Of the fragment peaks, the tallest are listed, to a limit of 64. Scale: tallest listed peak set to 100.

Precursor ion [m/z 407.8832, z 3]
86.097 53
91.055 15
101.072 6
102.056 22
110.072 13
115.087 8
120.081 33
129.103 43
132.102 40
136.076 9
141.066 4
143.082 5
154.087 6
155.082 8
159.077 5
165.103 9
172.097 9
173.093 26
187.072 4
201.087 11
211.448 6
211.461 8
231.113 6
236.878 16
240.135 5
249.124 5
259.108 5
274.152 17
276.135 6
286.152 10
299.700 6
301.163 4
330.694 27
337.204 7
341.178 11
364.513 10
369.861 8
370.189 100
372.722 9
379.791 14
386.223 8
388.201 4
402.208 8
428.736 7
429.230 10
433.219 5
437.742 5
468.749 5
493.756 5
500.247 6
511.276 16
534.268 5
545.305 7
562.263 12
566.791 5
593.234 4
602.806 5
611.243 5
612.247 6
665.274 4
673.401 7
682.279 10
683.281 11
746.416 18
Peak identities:
ion	m/z
y1	132.10
y5^2	330.69
y7^2	468.75
b2	286.15
b3	433.22
b4	562.26
a4	534.27
precursor-17^3	402.21
imm(L/I)	86.10
imm(E)	102.06
imm(F)	120.08
Interpretation: REFEERRSL
Chance of being right: 95%
Modified residues: none
Molecular formula: C51H84N18O17
Monoisotopic mass: 1220.6262 Da
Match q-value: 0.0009
Species: Homo sapiens
Neutral mass: 1220.628 Da
Residues whose order the peaks leave open: R1-E2, E5-S8

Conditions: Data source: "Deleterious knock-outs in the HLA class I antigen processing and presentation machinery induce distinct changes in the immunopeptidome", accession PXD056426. Biological source: Homo sapiens. Prep note: protease digestion skipped. Acquisition details: instrument Q Exactive HF, fragmentation HCD.